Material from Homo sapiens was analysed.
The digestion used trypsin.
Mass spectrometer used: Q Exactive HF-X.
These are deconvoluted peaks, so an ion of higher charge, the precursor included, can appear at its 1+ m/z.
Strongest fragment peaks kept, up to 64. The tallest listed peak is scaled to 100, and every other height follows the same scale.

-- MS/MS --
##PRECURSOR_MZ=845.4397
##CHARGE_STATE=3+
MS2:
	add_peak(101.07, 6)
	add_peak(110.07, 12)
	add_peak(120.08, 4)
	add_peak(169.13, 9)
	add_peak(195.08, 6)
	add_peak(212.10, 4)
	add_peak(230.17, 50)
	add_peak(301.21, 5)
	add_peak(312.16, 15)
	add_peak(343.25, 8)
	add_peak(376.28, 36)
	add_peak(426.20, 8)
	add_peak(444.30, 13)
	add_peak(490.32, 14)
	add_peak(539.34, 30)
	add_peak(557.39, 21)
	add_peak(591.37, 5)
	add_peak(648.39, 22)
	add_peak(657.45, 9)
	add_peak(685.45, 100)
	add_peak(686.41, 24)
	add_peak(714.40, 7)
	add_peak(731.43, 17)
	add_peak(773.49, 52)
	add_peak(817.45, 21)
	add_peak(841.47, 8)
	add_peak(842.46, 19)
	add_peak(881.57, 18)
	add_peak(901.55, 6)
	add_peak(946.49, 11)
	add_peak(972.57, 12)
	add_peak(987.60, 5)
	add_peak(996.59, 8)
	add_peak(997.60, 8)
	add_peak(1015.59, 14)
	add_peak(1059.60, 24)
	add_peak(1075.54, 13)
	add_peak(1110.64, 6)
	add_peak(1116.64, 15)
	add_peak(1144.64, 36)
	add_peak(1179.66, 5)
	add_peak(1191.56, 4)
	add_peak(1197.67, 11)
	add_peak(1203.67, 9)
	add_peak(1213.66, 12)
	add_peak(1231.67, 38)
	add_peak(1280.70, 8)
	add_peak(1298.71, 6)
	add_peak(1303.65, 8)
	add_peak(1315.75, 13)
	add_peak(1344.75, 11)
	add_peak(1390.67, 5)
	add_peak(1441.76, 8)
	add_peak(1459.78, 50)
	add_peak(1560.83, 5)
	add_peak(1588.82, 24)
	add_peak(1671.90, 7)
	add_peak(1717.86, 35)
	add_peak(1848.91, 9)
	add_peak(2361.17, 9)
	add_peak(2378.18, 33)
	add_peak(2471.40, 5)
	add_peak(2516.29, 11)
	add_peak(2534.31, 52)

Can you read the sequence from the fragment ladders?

With m/z 845.4397 and charge 3+, the precursor has a neutral mass of 2533.297 Da.

Series: y; read from: C-terminus; start: water plus a proton (19.018):
y1 376.28: +357.26 = K(+229.16)
y2 539.34: +163.06 = Y
y3 686.41: +147.07 = F
y4 817.45: +131.04 = M
y5 946.49: +129.04 = E
y6 1075.54: +129.05 = E
y8 1303.65: +228.11 = maybe D + L/I, or E + V, or M + P; order not shown
y9 1390.67: +87.02 = S
Between the last y ion and the whole peptide (MH+): 1143.63 = a gap that this step does not resolve

We read the b series from the N-terminus, starting from a proton (1.007):
b1 301.21: +300.20 = A with the terminal +229.16
b3 773.49: +472.28 = maybe D + K(+229.16); order not shown
b4 901.55: +128.06 = Q
b5 1015.59: +114.04 = N
b6 1144.64: +129.05 = E
b7 1231.67: +87.03 = S
b8 1344.75: +113.08 = L/I
b9 1459.78: +115.03 = D
b10 1588.82: +129.04 = E
b11 1717.86: +129.04 = E
b12 1848.91: +131.05 = M
MH+ less water exceeds the last b ion by 667.38, corresponding to a gap that this step does not resolve

These steps get as far as [TMT6plex]-A[472.28 Da]QNESLDEEMFYK[TMT6plex], leaving the gaps open. L is written for L/I.

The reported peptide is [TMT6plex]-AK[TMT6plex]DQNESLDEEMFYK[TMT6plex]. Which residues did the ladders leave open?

472.28 Da is K[TMT6plex]D, whose residues add up to 472.285.
Total: 2533.298 Da calculated, 2533.297 Da from the precursor.

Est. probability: 99%
Fragment assignments:
- 101.07: imm. Q
- 120.08: imm. F
- 230.17: intact tag
- 301.21: b1
- 376.28: y1
- 539.34: y2
- 686.41: y3
- 773.49: b3
- 817.45: y4
- 901.55: b4
- 946.49: y5
- 987.60: a5
- 1015.59: b5
- 1075.54: y6
- 1116.64: a6
- 1144.64: b6
- 1203.67: a7
- 1213.66: b7-18
- 1231.67: b7
- 1303.65: y8
- 1344.75: b8
- 1390.67: y9
- 1441.76: b9-18
- 1459.78: b9
- 1560.83: a10
- 1588.82: b10
- 1717.86: b11
- 1848.91: b12
- 2534.31: parent